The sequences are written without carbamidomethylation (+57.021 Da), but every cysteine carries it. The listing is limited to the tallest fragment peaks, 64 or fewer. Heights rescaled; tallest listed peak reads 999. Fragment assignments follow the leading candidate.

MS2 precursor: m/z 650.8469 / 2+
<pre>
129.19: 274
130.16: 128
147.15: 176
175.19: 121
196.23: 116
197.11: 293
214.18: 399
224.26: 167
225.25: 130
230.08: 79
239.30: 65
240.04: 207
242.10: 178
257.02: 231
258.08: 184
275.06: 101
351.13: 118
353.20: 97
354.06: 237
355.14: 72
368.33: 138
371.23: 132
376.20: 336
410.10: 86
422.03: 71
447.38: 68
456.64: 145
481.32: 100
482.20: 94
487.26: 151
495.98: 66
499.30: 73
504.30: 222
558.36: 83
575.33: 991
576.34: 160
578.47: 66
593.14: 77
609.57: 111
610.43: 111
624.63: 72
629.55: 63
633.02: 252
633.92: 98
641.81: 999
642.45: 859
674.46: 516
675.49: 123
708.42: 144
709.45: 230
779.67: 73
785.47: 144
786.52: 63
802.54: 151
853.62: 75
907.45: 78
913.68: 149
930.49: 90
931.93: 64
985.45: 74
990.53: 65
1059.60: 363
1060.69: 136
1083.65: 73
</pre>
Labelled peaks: 147.15 = y(1) +K | 275.06 = y(2) +Q | 376.20 = y(3) +T | 504.30 = y(4) +Q | 575.33 = y(5) +A | 674.46 = y(6) +V | 802.54 = y(7) +Q | 930.49 = y(8) +Q | 1059.60 = y(9) +E | 242.10 = b(2) +QL | 371.23 = b(3) +E | 499.30 = b(4) +Q | 487.26 = y(4)-NH3 | 785.47 = y(7)-NH3 | 224.26 = b(2)-H2O | 353.20 = b(3)-H2O | 481.32 = b(4)-H2O | 708.42 = b(6)-H2O | 709.45 = b(6)-NH3 | 907.45 = b(8)-H2O | 214.18 = a(2) | 641.81 = p-H2O++ | 576.34 = y(5) isotope | 675.49 = y(6) isotope | 786.52 = y(7)-NH3 isotope | 1060.69 = y(9) isotope
Peptide call: QLEQQVAQTQK
Confidence: 99%
Chemical formula: C54H93N17O20 | Monoisotopic mass: 1299.6783 Da | Bond coverage: 9 of 10

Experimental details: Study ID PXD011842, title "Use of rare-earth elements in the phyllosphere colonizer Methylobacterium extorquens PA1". The sample was prepared from Methylorubrum extorquens PA1. Conditions of this sample: strain: PA1; material: bacterial cells; setting: in planta (Arabidopsis thaliana phyllosphere). Proteolytic enzyme: trypsin. For these measurements the instrument was Orbitrap Fusion and fragmentation was done by HCD. Fragment tolerance: 0.5 m/z.